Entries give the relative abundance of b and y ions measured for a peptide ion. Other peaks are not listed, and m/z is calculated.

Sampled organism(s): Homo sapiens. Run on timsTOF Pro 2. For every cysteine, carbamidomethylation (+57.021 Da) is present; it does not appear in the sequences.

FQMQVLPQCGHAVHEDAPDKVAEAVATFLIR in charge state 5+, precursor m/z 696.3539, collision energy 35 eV
535.2333 22 b(4)
548.3555 88 y(4)
649.4032 55 y(5)
659.3981 59 y(12) 2+
720.4403 74 y(6)
819.5087 56 y(7)
890.5458 91 y(8)
1090.6255 64 y(10)
1132.5278 59 b(9)
1145.0306 100 b(20) 2+
1189.6940 42 y(11)

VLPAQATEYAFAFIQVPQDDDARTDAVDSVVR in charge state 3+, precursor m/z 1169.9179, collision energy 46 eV
460.2878 35 y(4)
509.3082 36 b(5)
580.3453 27 b(6)
681.3930 54 b(7)
745.4203 25 y(7)
810.4356 65 b(8)
879.9163 59 y(16) 2+
929.4505 72 y(17) 2+
973.4989 38 b(9)
993.4798 71 y(18) 2+
1044.5360 33 b(10)
1050.0219 69 y(19) 2+
1123.5560 100 y(20) 2+
1232.6088 50 y(22) 2+
1262.6416 22 b(12)
1268.1273 44 y(23) 2+
1349.6591 48 y(24) 2+
1414.1803 32 y(25) 2+
1500.2227 28 y(27) 2+
1564.2520 38 y(28) 2+
1648.2969 78 y(30) 2+

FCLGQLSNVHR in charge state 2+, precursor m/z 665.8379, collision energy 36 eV
308.1064 49 b(2)
312.1779 25 y(2)
411.2463 33 y(3)
478.2119 21 b(4)
525.2892 22 y(4)
606.2704 41 b(5)
612.3212 19 y(5)
719.3545 12 b(6)
725.4053 100 y(6)
806.3865 19 b(7)
853.4639 24 y(7)
910.4854 33 y(8)
1019.4979 11 b(9)
1023.5694 40 y(9)
1156.5568 14 b(10)
1183.6001 21 y(10)